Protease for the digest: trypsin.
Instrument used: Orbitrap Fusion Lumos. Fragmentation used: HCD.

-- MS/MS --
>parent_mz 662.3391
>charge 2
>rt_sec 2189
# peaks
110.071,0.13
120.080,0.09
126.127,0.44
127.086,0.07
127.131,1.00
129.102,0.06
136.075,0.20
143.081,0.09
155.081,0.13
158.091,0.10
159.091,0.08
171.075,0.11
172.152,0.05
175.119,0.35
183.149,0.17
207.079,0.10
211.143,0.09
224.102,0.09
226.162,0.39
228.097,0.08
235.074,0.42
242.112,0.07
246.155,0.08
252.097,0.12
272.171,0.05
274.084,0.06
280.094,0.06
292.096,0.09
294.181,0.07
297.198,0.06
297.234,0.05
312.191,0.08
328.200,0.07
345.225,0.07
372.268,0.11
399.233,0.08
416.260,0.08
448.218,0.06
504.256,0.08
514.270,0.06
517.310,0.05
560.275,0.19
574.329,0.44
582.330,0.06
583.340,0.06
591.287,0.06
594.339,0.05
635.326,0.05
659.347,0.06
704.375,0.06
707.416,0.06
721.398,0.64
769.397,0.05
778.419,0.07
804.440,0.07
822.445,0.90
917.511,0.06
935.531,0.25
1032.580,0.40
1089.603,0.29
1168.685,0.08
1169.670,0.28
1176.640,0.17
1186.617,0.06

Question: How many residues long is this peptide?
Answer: Number of residues: 13.

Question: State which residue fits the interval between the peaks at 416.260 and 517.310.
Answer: Gap of 101.050 observed, consistent with residue mass 101.048 for threonine (T).

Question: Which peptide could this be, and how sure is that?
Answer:
1) M[Oxidation]SGPLTFGTAGLR | 0.99

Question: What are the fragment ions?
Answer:
120.080  imm F
127.086  internal GP-CO
155.081  internal GP
158.091  y1-NH3
171.075  b2-CH4SO
175.119  y1
183.149  internal PL-CO
207.079  a2
211.143  internal PL
224.102  internal SGP-H2O
228.097  b3-CH4SO
235.074  b2
242.112  internal SGP
274.084  b3-H2O
292.096  b3
294.181  internal PLT-H2O
312.191  internal PLT
328.200  y3-NH3
345.225  y3
399.233  y4-NH3
416.260  y4
517.310  y5
574.329  y6
704.375  y7-NH3
721.398  y7
804.440  y8-H2O
822.445  y8
917.511  y9-H2O
935.531  y9
1032.580  y10
1089.603  y11
1176.640  y12

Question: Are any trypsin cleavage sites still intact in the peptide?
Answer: The peptide contains none.

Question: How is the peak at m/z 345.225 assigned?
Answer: It is y3 at m/z 345.225: the last 3 residues (GLR), charge 1+.

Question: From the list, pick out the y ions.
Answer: y1, y3, y4, y5, y6, y7, y8, y9, y10, y11 and y12.

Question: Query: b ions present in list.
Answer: b2 and b3.